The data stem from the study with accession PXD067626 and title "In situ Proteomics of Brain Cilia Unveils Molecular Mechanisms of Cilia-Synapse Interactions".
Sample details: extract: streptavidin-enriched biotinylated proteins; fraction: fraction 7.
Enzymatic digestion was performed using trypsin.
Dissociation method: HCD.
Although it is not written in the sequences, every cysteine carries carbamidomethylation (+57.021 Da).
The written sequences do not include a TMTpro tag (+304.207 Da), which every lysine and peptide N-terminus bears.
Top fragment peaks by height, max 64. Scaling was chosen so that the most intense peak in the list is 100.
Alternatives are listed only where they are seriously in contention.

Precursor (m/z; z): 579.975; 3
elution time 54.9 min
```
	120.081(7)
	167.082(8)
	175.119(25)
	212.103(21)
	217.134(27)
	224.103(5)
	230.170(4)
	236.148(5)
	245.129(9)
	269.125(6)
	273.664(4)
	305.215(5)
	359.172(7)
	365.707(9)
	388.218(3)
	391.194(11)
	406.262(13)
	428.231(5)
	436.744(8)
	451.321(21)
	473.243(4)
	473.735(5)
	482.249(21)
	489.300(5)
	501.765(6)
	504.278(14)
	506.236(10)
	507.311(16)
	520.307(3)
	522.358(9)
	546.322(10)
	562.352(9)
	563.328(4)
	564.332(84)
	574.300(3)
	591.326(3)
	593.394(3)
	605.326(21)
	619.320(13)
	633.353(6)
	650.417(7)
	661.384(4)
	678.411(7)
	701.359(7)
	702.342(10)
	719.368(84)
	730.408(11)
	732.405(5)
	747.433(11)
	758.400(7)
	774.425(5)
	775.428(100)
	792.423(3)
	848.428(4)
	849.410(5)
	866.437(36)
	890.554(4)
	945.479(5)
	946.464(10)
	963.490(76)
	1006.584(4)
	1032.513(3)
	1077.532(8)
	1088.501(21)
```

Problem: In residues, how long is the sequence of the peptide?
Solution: 13 residues.

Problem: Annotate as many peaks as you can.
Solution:
m/z 175.12: y1 +R
m/z 391.19: y3 +TD
m/z 504.28: y4 +L
m/z 605.33: y5 +T
m/z 719.37: y6 +N
m/z 866.44: y7 +F
m/z 963.49: y8 +P
m/z 482.25: y8++
m/z 1077.53: y9 +N
m/z 406.26: b1 +T
m/z 507.31: b2 +T
m/z 564.33: b3 +G
m/z 661.38: b4 +P
m/z 775.43: b5 +N
m/z 701.36: y6-H2O
m/z 702.34: y6-NH3
m/z 848.43: y7-H2O
m/z 849.41: y7-NH3
m/z 945.48: y8-H2O
m/z 946.46: y8-NH3
m/z 473.24: y8-H2O++
m/z 473.74: y8-NH3++
m/z 489.30: b2-H2O
m/z 546.32: b3-H2O
m/z 758.40: b5-NH3
m/z 747.43: a5
m/z 574.30: precursor-NH3+++
m/z 212.10: int(PN)
m/z 217.13: int(PF-CO)
m/z 245.13: int(PF)
m/z 269.13: int(GPN)
m/z 359.17: int(NPF)
m/z 120.08: Imm-F
m/z 305.22: intact tag

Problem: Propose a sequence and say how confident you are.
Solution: TTGPNPFNTLTDR
Confidence: 0.99

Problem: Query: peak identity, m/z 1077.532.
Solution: You are looking at y9 at m/z 1077.532, which corresponds to the last 9 residues (NPFNTLTDR), charge 1+.

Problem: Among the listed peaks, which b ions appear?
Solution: b1, b2, b3, b4 and b5.

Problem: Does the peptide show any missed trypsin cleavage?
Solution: There are none.

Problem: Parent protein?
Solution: Alpha-adducin (Add1, Q9QYC0), residues 558 to 570.